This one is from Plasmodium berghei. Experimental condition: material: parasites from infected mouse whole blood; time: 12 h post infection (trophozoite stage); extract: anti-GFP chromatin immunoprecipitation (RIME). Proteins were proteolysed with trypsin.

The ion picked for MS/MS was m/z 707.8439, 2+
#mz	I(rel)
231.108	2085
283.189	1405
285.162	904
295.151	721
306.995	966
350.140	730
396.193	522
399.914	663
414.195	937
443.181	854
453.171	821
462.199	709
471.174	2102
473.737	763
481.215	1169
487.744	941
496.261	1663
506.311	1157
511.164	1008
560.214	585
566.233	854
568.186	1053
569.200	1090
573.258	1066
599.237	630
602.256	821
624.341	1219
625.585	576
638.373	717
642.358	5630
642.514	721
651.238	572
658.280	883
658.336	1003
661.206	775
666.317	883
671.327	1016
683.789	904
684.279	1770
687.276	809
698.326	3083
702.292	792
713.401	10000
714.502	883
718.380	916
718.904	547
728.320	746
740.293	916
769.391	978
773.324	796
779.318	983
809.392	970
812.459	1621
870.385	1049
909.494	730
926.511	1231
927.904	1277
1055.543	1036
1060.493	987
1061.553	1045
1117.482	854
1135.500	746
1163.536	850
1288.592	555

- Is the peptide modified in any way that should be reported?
  No reportable modification.

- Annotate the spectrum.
  414.195 is int. ENVA | 471.174 is b4-H2O | 642.358 is y6 | 684.279 is b6-H2O | 702.292 is b6 | 713.401 is y7 | 773.324 is b7 | 812.459 is y8 | 870.385 is b8 | 909.494 is y9-NH3 | 926.511 is y9 | 1055.543 is y10

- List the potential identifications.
  * EETENVAPVNNAK (prob. 0.99)

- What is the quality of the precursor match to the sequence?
  m/z (calc) = 707.8441; error = -0.2 ppm.

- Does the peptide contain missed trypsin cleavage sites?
  None.

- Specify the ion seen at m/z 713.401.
  The peak at m/z 713.401 is the ion y7, which here means the last 7 residues (APVNNAK), charge 1+.